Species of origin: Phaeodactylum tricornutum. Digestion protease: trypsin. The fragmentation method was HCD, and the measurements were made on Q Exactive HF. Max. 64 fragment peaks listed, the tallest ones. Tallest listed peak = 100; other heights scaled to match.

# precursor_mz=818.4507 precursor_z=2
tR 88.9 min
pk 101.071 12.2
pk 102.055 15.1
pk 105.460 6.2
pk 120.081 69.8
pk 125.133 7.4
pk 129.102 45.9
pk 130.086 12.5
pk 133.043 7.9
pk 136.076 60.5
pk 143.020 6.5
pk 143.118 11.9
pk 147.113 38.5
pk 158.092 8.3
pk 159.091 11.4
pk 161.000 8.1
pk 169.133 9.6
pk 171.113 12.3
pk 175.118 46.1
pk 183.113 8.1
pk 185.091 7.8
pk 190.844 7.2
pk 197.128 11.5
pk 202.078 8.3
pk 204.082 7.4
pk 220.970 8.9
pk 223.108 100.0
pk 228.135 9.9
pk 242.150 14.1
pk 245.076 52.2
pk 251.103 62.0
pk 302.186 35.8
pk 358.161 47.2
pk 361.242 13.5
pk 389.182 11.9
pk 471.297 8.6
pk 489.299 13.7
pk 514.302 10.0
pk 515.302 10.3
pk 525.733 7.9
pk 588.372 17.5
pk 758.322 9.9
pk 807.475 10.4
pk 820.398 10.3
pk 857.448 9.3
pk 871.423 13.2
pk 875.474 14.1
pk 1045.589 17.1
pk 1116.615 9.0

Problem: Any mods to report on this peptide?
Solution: Negative.

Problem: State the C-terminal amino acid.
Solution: K, that is, lysine.

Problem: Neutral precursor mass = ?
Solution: 1634.887 Da, the result of (m/z minus 1.00728) times 2.

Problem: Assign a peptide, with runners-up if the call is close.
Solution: SYVGLAGLATDVQTLK
Reliability: 99%
Other possibilities: nothing close

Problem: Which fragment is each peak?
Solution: 147.113 is y1, 361.242 is y3, 489.299 is y4, 588.372 is y5, 875.474 is y8, 1045.589 is y10, 1116.615 is y11, 251.103 is b2, 129.102 is y1-H2O, 130.086 is y1-NH3, 471.297 is y4-H2O, 514.302 is y10-H2O²⁺, 389.182 is b4-H2O, 223.108 is a2, 143.118 is internal GL-CO, 171.113 is internal GL, 228.135 is internal VQ, 242.150 is internal GLA, 101.071 is immonium Q, 136.076 is immonium Y